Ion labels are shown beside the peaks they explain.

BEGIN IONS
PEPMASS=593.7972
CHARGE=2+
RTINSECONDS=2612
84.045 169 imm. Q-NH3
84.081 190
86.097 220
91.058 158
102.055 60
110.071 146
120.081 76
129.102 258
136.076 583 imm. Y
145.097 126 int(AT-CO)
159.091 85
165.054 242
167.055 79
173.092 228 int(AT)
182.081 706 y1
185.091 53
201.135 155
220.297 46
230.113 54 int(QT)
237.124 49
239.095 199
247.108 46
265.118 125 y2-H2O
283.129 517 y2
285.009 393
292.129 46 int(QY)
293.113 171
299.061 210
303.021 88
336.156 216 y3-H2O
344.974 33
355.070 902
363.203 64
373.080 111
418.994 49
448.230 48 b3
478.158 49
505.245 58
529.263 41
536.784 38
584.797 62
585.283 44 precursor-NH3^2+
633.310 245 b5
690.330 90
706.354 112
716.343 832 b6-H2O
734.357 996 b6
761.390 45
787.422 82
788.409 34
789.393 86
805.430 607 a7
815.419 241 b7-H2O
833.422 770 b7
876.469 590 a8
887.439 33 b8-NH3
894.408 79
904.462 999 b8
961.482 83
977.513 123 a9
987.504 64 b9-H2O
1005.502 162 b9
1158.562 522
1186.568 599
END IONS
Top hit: RQYGQTVATY
How sure: 99%
Calculated mass: 1185.5778 Da; Precursor error: +1.7 ppm; Explained intensity: 58%; From protein: Carnitine O-palmitoyltransferase 2, mitochondrial (CPT2, P23786); Position in protein: 477-486; Residues whose order the peaks leave open: R1-Y3, G4-Q5

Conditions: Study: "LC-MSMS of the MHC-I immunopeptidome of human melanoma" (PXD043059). The sample comes from Homo sapiens. Conditions of this sample: extract: MHC class I immunoprecipitated peptides. The samples were not digested with a protease. Data were collected on orbitrap.